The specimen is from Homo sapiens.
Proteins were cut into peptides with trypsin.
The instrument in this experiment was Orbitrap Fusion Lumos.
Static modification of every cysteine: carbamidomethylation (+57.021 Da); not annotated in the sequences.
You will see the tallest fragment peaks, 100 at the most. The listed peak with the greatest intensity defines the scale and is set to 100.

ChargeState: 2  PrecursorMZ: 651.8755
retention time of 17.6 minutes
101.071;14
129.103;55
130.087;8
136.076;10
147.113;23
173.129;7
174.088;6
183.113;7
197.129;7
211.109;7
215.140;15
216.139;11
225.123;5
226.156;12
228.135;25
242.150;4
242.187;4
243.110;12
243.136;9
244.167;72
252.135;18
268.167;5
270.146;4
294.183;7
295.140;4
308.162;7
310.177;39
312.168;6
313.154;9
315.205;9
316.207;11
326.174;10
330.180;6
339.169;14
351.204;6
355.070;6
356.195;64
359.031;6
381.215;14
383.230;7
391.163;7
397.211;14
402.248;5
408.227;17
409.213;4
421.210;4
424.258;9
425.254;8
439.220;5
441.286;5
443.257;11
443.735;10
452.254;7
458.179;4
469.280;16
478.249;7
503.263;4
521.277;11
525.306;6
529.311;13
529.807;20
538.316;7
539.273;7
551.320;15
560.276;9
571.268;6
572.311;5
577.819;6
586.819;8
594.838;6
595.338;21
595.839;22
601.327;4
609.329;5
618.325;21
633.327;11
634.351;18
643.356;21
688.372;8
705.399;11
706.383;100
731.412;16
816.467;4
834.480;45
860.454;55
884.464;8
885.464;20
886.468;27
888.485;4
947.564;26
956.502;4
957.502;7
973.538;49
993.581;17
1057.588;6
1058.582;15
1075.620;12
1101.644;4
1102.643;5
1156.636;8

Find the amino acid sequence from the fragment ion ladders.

The precursor sits at m/z 651.8755 with charge 2+, so the neutral mass is 1301.736 Da.

We read the y series from the C-terminus, starting from water plus a proton (19.018):
y1 147.113: +128.095 = K
y2 310.177: +163.064 = Y
y3 439.220: +129.043 = maybe E
y5 609.329: +170.109 = a gap that could be A + V, or G + L/I
y6 706.383: +97.054 = P
y7 834.480: +128.097 = K
y8 947.564: +113.084 = L/I
y9 1075.620: +128.056 = Q
Subtract the last y ion from the whole peptide (MH+): 227.12 = a gap that could be A + R, or L/I + N, or Q + V

b ladder from the N-terminus, baseline proton = 1.007:
b2 228.135: +227.128 = a gap that could be A + R, or L/I + N, or Q + V
b3 356.195: +128.060 = Q
b4 469.280: +113.085 = L/I
b(n) 993.581: +524.301 = residues not identified by this step
b(n) 1156.636: +163.055 = Y
(MH+ - H2O) less the final b ion: 128.10 = K

What the steps support is [227.128]QLKP[170.109][129.043]YK; they leave the rest open. L = Leu or Ile.

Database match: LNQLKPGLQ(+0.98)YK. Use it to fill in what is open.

LN weighs 227.127, for the gap of 227.128.
GL weighs 170.106, for the gap of 170.109.
Q(+0.98) weighs 129.043, for the gap of 129.043.
Whole peptide: calculated 1301.734 Da, measured 1301.736.

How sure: very high, 98%
Assigned peaks:
- imm. Q, 101.071
- y(1)-H2O, 129.103
- y(1)-NH3, 130.087
- imm. Y, 136.076
- y(1), 147.113
- b(2)-NH3, 211.109
- b(2), 228.135
- int(PGL), 268.167
- y(2), 310.177
- b(3)-NH3, 339.169
- b(3), 356.195
- int(PGLQ(+0.98)), 397.211
- y(3)-H2O, 421.210
- b(8)-NH3(2+), 424.258
- y(3), 439.220
- a(4), 441.286
- b(4)-NH3, 452.254
- b(4), 469.280
- y(9)-NH3(2+), 529.807
- y(9)(2+), 538.316
- int(PGLQ(+0.98)Y), 560.276
- y(10)-NH3(2+), 586.819
- y(10)(2+), 595.338
- y(10)(2+) iso1, 595.839
- y(5), 609.329
- y(6), 706.383
- y(7), 834.480
- y(8), 947.564
- b(9), 993.581
- y(9)-NH3, 1058.582
- y(9), 1075.620
- b(10), 1156.636